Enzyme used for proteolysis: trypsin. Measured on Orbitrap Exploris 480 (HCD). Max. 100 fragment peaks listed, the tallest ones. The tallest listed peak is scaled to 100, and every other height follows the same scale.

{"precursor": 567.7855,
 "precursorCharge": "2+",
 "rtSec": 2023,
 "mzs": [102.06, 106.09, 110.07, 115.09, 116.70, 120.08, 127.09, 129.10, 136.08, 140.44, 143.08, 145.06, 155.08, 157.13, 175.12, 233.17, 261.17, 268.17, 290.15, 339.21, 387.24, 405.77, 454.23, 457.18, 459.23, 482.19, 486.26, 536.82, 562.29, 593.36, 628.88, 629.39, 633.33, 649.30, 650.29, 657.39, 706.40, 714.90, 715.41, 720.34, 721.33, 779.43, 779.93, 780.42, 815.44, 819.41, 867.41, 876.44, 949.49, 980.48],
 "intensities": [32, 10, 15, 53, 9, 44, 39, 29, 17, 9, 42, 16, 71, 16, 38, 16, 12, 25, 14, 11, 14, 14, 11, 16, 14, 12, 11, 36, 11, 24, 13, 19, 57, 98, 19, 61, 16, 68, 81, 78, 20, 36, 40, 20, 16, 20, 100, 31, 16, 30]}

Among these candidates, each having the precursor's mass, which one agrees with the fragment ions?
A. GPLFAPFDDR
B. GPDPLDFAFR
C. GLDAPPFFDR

A - GPLFAPFDDR.

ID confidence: almost certain
Assignments: 867.41 (y7), 649.30 (y5), 720.34 (y6), 155.08 (b2), 120.08 (immonium F), 127.09 (a2), 175.12 (y1), 980.48 (y8), 268.17 (b3), 290.15 (y2)